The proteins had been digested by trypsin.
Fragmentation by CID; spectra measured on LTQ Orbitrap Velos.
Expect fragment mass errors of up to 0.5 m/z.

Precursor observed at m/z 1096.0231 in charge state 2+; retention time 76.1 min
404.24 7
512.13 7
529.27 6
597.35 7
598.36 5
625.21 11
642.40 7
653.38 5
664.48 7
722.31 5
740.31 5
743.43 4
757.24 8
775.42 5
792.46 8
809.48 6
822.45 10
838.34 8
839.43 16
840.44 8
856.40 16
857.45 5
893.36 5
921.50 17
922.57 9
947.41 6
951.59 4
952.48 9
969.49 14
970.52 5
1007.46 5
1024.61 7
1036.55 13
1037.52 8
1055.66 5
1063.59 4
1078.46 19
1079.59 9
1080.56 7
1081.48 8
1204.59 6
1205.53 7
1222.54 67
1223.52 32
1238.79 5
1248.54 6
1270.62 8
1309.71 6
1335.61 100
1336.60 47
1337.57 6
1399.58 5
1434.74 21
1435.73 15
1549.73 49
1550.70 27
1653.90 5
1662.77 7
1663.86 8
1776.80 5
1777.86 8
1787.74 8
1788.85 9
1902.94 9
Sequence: LGEN[+0.9840]NIDVLEGDEQFIDAAK, probability 0.55 or LGENN[+0.9840]IDVLEGDEQFIDAAK, probability 0.35
From protein: trypsin (PRSS2, A0A4X1UYH1)
Observed mass: 2190.032 Da
Fragment ions (first sequence):
y4 404.24
b5-17 512.13
b5 529.27
b6-17 625.21
b6 642.40
y6 664.48
b7-17 740.31
b7 757.24
y7 792.46
b8-18 838.34
b8-17 839.43
b8-17 13C 840.44
b8 856.40
b8 13C 857.45
y8 921.50
y8 13C 922.57
b9-18 951.59
b9-17 952.48
b9 969.49
b9 13C 970.52
y9 1036.55
y9 13C 1037.52
b10-17 1081.48
y11-18 1204.59
y11-17 1205.53
y11 1222.54
y11 13C 1223.52
b12 1270.62
y12 1335.61
y12 13C 1336.60
b13 1399.58
y13 1434.74
y13 13C 1435.73
y14 1549.73
y14 13C 1550.70
y15 1662.77
y15 13C 1663.86
y16 1776.80
b16 1787.74
b16 13C 1788.85
b17 1902.94